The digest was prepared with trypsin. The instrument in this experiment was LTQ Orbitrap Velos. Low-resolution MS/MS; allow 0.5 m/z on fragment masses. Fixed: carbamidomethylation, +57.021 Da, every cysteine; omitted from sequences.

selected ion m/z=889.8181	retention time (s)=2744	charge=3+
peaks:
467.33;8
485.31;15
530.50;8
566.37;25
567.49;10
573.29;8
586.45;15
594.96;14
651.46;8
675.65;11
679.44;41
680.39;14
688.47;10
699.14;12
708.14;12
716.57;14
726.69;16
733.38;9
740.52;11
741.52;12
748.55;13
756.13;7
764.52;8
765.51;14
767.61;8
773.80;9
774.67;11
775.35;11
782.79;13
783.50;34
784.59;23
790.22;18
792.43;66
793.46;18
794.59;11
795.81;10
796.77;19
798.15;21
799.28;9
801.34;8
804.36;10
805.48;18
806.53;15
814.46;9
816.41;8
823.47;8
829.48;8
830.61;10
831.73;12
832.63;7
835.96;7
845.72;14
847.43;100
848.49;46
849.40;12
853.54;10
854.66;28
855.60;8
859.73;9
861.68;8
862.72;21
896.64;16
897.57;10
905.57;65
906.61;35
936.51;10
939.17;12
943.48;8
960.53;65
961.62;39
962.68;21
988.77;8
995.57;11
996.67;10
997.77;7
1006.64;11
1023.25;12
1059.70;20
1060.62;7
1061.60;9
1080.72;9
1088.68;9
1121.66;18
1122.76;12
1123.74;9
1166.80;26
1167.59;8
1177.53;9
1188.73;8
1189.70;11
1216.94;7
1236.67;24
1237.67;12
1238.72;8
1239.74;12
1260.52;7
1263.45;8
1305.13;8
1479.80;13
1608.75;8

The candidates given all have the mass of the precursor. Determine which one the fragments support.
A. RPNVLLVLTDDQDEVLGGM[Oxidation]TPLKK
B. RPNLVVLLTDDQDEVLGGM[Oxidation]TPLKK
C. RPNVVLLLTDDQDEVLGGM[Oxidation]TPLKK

RPNVVLLLTDDQDEVLGGM[Oxidation]TPLKK, listed as C.

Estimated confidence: 99%
Labelled peaks:
485.31  y4
530.50  y10++
566.37  b5
567.49  b5 13C
586.45  y5
594.96  y11++
651.46  a6
679.44  b6
680.39  b6 13C
716.57  y13++
733.38  y6
740.52  b13++
764.52  a7
767.61  y21+++
773.80  y14++
792.43  b7
793.46  b7 13C
829.48  y8-H2O
847.43  y8
848.49  y8 13C
854.66  b15++
905.57  b8
906.61  b8 13C
943.48  y9-NH3
960.53  y9
961.62  y9 13C
1006.64  b9
1059.70  y10
1060.62  y10 13C
1121.66  b10
1122.76  b10 13C
1188.73  y11
1236.67  b11
1237.67  b11 13C
1479.80  b13
1608.75  b14